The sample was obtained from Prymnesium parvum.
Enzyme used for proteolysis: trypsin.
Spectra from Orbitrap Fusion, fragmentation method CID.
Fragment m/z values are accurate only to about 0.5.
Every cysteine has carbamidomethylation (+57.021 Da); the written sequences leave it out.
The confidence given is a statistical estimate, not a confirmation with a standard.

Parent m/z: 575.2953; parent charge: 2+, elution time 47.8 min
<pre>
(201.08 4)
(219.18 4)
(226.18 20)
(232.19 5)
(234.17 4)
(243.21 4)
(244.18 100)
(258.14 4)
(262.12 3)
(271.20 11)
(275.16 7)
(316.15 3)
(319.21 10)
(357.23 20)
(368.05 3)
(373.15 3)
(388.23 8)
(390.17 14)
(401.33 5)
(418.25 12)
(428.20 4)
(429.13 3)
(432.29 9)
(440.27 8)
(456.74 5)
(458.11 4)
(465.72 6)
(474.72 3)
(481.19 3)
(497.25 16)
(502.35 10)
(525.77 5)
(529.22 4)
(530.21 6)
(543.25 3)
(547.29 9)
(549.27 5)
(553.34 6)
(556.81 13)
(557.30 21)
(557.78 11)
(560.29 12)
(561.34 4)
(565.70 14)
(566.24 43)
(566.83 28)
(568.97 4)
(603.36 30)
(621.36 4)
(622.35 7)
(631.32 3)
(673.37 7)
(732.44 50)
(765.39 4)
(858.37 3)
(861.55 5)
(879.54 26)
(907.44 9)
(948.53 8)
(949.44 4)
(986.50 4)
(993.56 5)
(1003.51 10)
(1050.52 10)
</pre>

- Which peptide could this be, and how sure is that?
  VGNFETNLQK, 99%

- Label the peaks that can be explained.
  y6 = 732.44, precursor-H2O 2+ = 566.24, y5 = 603.36, y7 = 879.54, y8 2+ = 497.25, a4 = 390.17, b4 = 418.25, b3 = 271.20, y4 = 502.35, y9 = 1050.52, b9 = 1003.51, b5 = 547.29, y7 2+ = 440.27, y3 = 388.23, y2 = 275.16, b5-NH3 = 530.21, y9 2+ = 525.77, b4-NH3 = 401.33, y8 = 993.56, y7-H2O = 861.55, b9-NH3 = 986.50, y2-NH3 = 258.14, b5-H2O = 529.22, a3 = 243.21, b8-NH3 = 858.37, b6-NH3 = 631.32